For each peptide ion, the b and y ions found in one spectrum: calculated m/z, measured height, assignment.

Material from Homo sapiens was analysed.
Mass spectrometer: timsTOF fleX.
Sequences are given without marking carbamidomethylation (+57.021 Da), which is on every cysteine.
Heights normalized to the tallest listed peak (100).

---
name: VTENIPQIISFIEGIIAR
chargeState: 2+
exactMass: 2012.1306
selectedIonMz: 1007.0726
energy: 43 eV
mz: [895.488, 918.541, 1005.573, 1008.572, 1095.604, 1118.657, 1683.979]
intensity: [25, 35, 22, 100, 19, 27, 13]
ion: ["b8", "y8", "y9", "b9", "b10", "y10", "y15"]

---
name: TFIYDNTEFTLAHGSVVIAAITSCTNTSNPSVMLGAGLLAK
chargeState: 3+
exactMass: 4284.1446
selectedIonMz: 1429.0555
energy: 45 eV
mz: [742.482, 873.523, 960.979, 1040.523, 1156.676, 1306.639, 1357.751]
intensity: [89, 44, 82, 100, 73, 52, 80]
ion: ["y8", "y9", "y19 2+", "b19 2+", "y12", "b24 2+", "y14"]

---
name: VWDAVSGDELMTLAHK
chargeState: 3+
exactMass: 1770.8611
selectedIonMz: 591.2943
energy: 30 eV
mz: [830.368, 836.904, 942.508, 959.411, 1114.556, 1201.588]
intensity: [100, 66, 47, 52, 52, 98]
ion: ["b8", "y15 2+", "y8", "b9", "y10", "y11"]

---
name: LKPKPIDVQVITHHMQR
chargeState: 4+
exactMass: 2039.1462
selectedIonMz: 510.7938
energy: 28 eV
mz: [682.349, 787.417, 891.566, 922.468, 1019.625, 1021.536, 1149.595]
intensity: [100, 29, 10, 11, 52, 28, 12]
ion: ["y11 2+", "y13 2+", "b8", "y7", "b9", "y8", "y9"]

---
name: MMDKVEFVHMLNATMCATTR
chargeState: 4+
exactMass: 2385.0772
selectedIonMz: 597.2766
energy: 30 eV
mz: [378.115, 738.346, 739.323, 824.388, 840.370, 940.944, 980.458]
intensity: [100, 34, 76, 21, 28, 8, 43]
ion: ["b3", "b12 2+", "y6", "b14 2+", "y7", "y16 2+", "b8"]

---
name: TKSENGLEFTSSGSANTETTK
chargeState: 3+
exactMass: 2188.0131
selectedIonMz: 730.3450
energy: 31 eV
mz: [454.720, 730.331, 908.432, 980.443, 995.464, 1006.484, 1082.496, 1107.532, 1194.564]
intensity: [47, 35, 71, 53, 100, 58, 31, 28, 54]
ion: ["y9 2+", "y14 2+", "y9", "y19 2+", "y10", "b9", "y11", "b10", "b11"]

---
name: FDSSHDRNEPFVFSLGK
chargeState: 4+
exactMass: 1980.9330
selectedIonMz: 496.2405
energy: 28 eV
mz: [689.253, 845.354, 860.426, 894.508, 959.397, 1088.439]
intensity: [59, 79, 100, 49, 79, 43]
ion: ["b6", "b7", "y15 2+", "y8", "b8", "b9"]

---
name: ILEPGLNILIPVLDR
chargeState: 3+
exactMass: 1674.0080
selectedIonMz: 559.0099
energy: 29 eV
mz: [825.519, 850.503, 963.587, 1052.646, 1076.671]
intensity: [83, 100, 28, 72, 33]
ion: ["y7", "b8", "b9", "y9", "b10"]

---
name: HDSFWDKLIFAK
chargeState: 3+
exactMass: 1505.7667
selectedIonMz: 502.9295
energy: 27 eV
mz: [487.194, 673.273, 788.300, 916.395, 1020.588, 1029.479]
intensity: [72, 76, 19, 19, 100, 16]
ion: ["b4", "b5", "b6", "b7", "y8", "b8"]

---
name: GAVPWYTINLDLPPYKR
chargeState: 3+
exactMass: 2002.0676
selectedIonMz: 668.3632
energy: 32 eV
mz: [674.330, 773.467, 888.461, 888.478, 938.012, 1001.578, 1002.504, 1115.621]
intensity: [14, 25, 100, 37, 37, 23, 13, 7]
ion: ["b6", "y6", "b8", "y14 2+", "y15 2+", "y8", "b9", "y9"]

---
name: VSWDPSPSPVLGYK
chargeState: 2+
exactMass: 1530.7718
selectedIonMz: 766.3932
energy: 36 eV
mz: [860.488, 947.520, 1044.572, 1052.505, 1159.599]
intensity: [16, 35, 100, 9, 8]
ion: ["y8", "y9", "y10", "b10", "y11"]

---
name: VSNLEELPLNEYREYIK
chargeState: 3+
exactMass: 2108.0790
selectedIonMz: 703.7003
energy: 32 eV
mz: [848.433, 904.975, 961.997, 981.994, 1000.510, 1005.513]
intensity: [81, 41, 100, 83, 69, 85]
ion: ["y13 2+", "y14 2+", "y15 2+", "b16 2+", "y7", "y16 2+"]

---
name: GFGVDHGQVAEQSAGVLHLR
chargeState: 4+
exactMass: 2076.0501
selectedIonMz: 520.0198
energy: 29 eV
mz: [476.214, 549.254, 704.389, 765.473, 770.363, 826.905, 852.505, 858.942, 897.421, 908.477, 968.458, 980.564, 1097.501, 1109.606]
intensity: [63, 37, 55, 52, 45, 95, 44, 58, 100, 82, 38, 34, 75, 75]
ion: ["b5", "b11 2+", "y13 2+", "y7", "b16 2+", "b17 2+", "y8", "y16 2+", "b9", "y17 2+", "b10", "y9", "b11", "y10"]